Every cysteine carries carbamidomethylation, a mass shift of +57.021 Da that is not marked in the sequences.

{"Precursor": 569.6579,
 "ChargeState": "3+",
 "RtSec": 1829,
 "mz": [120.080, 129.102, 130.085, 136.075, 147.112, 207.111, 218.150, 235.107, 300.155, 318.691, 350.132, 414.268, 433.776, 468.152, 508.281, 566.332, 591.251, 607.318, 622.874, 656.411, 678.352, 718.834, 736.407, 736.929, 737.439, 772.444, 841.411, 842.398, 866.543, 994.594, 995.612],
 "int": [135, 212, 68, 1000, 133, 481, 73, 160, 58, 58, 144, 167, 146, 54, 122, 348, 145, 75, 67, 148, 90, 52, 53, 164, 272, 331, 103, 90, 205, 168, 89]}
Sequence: YADLIHGAPINKPVAK, 99%
Chemical formula: C79H127N21O21; Calculated mass: 1705.9515 Da; Bond coverage: 11 of 15; Organism: Caenorhabditis elegans; Observed mass: 1705.952 Da
Ions assigned: 136.075 -> Imm-Y | 207.111 -> a2 | 566.332 -> y11^2 | 772.444 -> y15^2 | 129.102 -> y1-H2O | 866.543 -> y8 | 994.594 -> y10 | 414.268 -> y4 | 736.929 -> y14^2 | 235.107 -> b2 | 656.411 -> y6 | 433.776 -> y8^2 | 350.132 -> b3 | 147.112 -> y1 | 841.411 -> b8 | 218.150 -> y2 | 130.085 -> y1-NH3 | 622.874 -> y12^2 | 300.155 -> internal ADL | 736.407 -> b14-H2O^2

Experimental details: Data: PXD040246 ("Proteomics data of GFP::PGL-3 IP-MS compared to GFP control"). The analysed material came from Caenorhabditis elegans. The sample: material: embryos; treatment: heat stress (26 °C); extract: GFP-Trap immunoprecipitation. Enzyme: trypsin. Acquisition: HCD on Orbitrap Exploris 480.